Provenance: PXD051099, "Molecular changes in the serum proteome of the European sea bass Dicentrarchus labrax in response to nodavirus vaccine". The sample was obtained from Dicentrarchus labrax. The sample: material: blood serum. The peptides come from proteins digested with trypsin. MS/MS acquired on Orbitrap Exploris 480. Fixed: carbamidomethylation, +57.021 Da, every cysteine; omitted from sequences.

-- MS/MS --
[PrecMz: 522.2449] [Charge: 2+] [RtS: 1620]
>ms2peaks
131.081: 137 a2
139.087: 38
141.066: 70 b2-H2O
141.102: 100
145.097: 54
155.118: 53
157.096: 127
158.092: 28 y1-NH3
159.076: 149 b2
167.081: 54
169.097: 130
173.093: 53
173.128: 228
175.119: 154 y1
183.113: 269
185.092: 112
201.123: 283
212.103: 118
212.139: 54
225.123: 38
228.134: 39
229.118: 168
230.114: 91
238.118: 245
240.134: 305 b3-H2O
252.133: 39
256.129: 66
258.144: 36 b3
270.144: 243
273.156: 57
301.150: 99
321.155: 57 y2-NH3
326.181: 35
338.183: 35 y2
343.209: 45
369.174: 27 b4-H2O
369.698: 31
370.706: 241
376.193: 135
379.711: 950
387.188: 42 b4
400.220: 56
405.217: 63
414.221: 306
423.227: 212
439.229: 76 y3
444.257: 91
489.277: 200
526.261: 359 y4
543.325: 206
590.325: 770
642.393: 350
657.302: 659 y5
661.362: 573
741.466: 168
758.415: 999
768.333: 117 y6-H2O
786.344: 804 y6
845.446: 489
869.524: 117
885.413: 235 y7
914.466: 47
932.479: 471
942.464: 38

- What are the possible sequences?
  GTVEMSTYR
Assignment confidence: 99%
Likely also present: ATGAVVVTPAR, 2+, precursor 521.31. Ions: b2 173.09, b3 230.11, b4 301.15, y3 343.21, b5 400.22, y4 444.26, y5 543.33, y6 642.39, y7 741.47, y9 869.52